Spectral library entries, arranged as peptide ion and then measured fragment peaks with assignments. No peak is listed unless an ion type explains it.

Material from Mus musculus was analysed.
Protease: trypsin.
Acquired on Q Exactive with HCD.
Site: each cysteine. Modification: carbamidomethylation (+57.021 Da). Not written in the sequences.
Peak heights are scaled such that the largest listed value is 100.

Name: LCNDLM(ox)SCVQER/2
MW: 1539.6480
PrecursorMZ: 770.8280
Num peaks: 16
112.088 19 immonium R-NH3
175.119 79 y1
246.127 41 a2
274.122 100 b2
304.161 36 y2
390.109 41 int(CND)
432.220 36 y3
503.192 46 b4
531.286 20 y4
778.350 85 y6
861.393 37 y7-CH4SO
925.395 68 y7
1038.474 32 y8
1153.491 35 y9
1203.538 40 y10-CH4SO
1267.547 58 y10
P(correct): 0.99

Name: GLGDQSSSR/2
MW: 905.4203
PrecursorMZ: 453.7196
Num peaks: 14
84.045 18 immonium Q-NH3
86.097 100 immonium L/I
88.040 13 immonium D
101.071 11 immonium Q
112.087 7 immonium R-NH3
143.118 84 a2
157.109 4 y1-H2O
171.114 23 b2
175.119 25 y1
349.185 5 y3
436.215 13 y4
564.276 13 y5
679.298 6 y6
736.325 36 y7
P(correct): 0.99

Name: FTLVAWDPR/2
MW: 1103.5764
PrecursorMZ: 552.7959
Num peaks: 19
86.097 68 immonium L/I
88.040 9 immonium D
120.081 76 immonium F
175.119 13 y1
185.165 8 int(LV-CO)
187.144 5 int(TL-CO)
197.128 4 int(TL-H2O)
213.160 5 int(LV)
215.138 9 int(TL)
221.128 14 a2
231.113 20 b2-H2O
249.123 12 b2
255.145 4 y2-NH3
272.172 100 y2
344.198 17 b3-H2O
362.209 5 b3
644.317 17 y5
743.384 12 y6
856.467 9 y7
P(correct): 0.99

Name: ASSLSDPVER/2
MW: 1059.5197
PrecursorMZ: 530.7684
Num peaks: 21
84.045 9 immonium E-H2O
86.097 100 immonium L/I
88.039 4 immonium D
102.055 8 immonium E
131.081 20 a2
141.066 10 b2-H2O
159.076 21 b2
173.128 41 int(SL-CO)
175.119 22 y1
201.123 22 int(SL)
228.098 33 b3-H2O
246.108 7 b3
270.145 7 int(SSL-H2O)
288.155 4 int(SSL)
341.182 5 b4-H2O
442.727 20 y8-H2O(2+)
500.283 73 y4
615.309 14 y5
702.341 50 y6
815.428 9 y7
902.458 17 y8
P(correct): 0.99